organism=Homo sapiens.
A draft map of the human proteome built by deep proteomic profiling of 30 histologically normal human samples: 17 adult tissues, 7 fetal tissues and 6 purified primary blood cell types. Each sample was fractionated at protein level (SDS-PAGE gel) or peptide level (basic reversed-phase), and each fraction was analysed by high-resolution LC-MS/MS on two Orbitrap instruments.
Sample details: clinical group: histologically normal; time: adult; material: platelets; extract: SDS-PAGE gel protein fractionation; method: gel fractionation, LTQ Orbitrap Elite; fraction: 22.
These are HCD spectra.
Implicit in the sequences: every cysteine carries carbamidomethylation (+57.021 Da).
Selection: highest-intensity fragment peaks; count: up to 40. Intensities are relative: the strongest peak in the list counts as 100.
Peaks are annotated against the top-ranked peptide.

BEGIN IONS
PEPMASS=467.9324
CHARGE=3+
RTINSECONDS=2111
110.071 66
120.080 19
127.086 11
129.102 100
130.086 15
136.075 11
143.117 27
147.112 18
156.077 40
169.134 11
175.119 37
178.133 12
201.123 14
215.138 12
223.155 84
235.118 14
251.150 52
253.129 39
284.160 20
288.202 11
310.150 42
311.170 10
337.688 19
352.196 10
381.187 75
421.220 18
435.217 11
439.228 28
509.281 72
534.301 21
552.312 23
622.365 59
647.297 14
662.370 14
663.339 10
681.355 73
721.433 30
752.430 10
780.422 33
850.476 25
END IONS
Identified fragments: 156.077 (y1 +H); 253.129 (y2 +P); 310.150 (y3 +G); 381.187 (y4 +A); 509.281 (y5 +K); 622.365 (y6 +I); 721.433 (y7 +V); 850.476 (y8 +E); 251.150 (b2 +HI); 352.196 (b3 +T); 439.228 (b4 +S); 552.312 (b5 +L); 681.355 (b6 +E); 780.422 (b7 +V); 235.118 (y2-H2O); 421.220 (b4-H2O); 534.301 (b5-H2O); 663.339 (b6-H2O); 223.155 (a2); 752.430 (a7); 201.123 (int. SL); 215.138 (int. IT); 110.071 (immonium H)
Likeliest peptide: HITSLEVIKAGPH - 0.99
Mods: none
Error: -1.6 ppm
Bonds covered: 11 of 12
Precursor neutral mass: 1400.775 Da
Residues whose order the peaks leave open: H1-I2